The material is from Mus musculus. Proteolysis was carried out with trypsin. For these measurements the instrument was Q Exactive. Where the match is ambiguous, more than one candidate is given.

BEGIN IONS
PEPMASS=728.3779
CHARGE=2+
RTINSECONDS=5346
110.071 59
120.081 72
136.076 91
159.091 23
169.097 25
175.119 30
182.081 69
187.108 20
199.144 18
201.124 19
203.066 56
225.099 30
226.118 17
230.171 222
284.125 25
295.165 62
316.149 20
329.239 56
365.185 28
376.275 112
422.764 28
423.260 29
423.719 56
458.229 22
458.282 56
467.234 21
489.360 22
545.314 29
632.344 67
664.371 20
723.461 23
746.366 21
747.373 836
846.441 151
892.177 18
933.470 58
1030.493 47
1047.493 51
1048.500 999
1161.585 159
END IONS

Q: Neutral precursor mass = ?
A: Computed: 1454.741 Da. Method: (m/z − 1.00728) × 2.

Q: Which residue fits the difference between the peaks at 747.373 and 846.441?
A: The gap equals 99.068 and corresponds to valine (V), which has a residue mass of 99.068.

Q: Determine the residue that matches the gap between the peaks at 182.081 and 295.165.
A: The gap amounts to 113.084; the matching residue is leucine or isoleucine (L/I) at residue mass 113.084.

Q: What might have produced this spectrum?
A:
1. (+229.16)-VESSDVSDLLY (99%)

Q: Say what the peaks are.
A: 1048.500: b(8), 747.373: b(5), 230.171: cleaved tag, 1161.585: b(9), 846.441: b(6), 136.076: Imm-Y, 182.081: y(1), 632.344: b(4), 295.165: y(2), 933.470: b(7), 203.066: int(SD), 329.239: b(1), 458.282: b(2), 1030.493: b(8)-H2O, 545.314: b(3), 169.097: int(VS-H2O), 316.149: int(SDL), 187.108: int(VS)

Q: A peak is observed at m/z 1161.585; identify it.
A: The identity of the m/z 1161.585 peak is b(9): the first 9 residues (VESSDVSDL), charge 1+.